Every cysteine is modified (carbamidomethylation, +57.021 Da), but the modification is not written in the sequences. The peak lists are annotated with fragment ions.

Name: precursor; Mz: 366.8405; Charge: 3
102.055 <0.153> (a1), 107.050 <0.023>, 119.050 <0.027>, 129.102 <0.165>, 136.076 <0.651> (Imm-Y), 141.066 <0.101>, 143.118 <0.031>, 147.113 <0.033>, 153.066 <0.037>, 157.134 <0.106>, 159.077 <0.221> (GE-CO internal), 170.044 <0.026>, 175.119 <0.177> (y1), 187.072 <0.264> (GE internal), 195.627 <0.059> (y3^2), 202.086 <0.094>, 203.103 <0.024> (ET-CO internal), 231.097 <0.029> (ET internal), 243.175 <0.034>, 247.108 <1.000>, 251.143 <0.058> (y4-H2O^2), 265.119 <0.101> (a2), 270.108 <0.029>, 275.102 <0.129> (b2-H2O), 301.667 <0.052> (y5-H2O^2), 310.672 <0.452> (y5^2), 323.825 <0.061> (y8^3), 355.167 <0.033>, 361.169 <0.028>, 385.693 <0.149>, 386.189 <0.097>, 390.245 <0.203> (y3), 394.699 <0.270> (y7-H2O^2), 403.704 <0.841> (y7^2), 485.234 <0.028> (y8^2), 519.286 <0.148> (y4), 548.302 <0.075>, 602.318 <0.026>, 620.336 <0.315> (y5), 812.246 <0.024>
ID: EYGETESKR
Certainty: firm, 99%
Alternative assignments: none in contention
Modified residues: none | Elemental formula: C45H71N13O19 | Mass error: +0.7 ppm | Share of listed intensity explained: 66% | Backbone bonds with an ion: 6 of 8 | Order not fixed by the main ion series: G3-E4, S7-K8

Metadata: This sample is of Homo sapiens origin. Sample conditions: strain: HUVEC; material: endothelial cell lysate immunoprecipitate; treatment: untreated; time: 0 min; method: nanoLC-MS/MS Q Exactive, label-free DDA. The protein sample was treated with trypsin for digestion. The method of fragmentation was HCD.